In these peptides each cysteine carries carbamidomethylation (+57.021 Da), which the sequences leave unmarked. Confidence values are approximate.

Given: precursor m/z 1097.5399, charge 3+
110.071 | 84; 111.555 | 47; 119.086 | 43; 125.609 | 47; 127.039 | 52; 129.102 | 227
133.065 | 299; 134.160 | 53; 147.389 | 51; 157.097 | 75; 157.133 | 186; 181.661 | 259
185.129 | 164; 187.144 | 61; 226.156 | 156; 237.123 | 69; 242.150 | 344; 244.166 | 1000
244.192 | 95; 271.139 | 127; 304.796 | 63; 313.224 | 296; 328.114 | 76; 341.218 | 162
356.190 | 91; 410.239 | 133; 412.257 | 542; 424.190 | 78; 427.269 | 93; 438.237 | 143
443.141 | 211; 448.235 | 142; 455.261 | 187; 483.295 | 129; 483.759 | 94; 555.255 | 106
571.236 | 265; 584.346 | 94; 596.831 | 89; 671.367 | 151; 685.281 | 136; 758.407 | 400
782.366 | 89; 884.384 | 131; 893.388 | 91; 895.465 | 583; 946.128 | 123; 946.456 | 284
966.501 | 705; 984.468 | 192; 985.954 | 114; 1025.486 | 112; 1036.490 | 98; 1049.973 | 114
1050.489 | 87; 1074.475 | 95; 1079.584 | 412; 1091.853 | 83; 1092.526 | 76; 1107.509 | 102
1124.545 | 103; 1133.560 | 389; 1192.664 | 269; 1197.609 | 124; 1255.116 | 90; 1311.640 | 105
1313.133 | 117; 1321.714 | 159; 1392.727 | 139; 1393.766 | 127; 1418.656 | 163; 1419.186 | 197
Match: ALGVNPDDDKPSGSSDETLAELIAHSSTAPAPK
Assignment confidence: confident, 99%
Next best: none in contention
PTMs: none
Monoisotopic mass: 3289.5950 Da
Share of listed intensity explained: 73%
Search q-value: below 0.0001
Protein's organism: Mycobacterium tuberculosis
Observed mass: 3289.598 Da
Identified fragments: 110.071 (immonium H) | 129.102 (y1-H2O) | 157.097 (GV internal) | 157.133 (a2) | 185.129 (b2) | 226.156 (y2-H2O) | 242.150 (b3) | 244.166 (y2) | 271.139 (GVN internal) | 313.224 (a4) | 328.114 (PDD internal) | 341.218 (b4) | 412.257 (y4) | 427.269 (a5) | 438.237 (b5-NH3) | 443.141 (PDDD internal) | 448.235 (y9^2+) | 455.261 (b5) | 483.295 (y5) | 483.759 (y10^2+) | 571.236 (PDDDK internal) | 584.346 (y6) | 596.831 (y12^2+) | 671.367 (y7) | 758.407 (y8) | 782.366 (b8) | 884.384 (b18-H2O^2+) | 893.388 (b18^2+) | 895.465 (y9) | 966.501 (y10) | 1025.486 (b10) | 1049.973 (b21^2+) | 1079.584 (y11) | 1091.853 (p-NH3^3+) | 1124.545 (y23-H2O^2+) | 1133.560 (y23^2+) | 1192.664 (y12) | 1197.609 (y24^2+) | 1255.116 (y25^2+) | 1321.714 (y13) | 1392.727 (y14) | 1418.656 (y28^2+)

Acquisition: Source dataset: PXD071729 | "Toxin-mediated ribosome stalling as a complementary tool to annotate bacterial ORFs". The material is from Mycobacterium tuberculosis H37Rv. The protease used was trypsin. Spectrometer: Orbitrap Eclipse.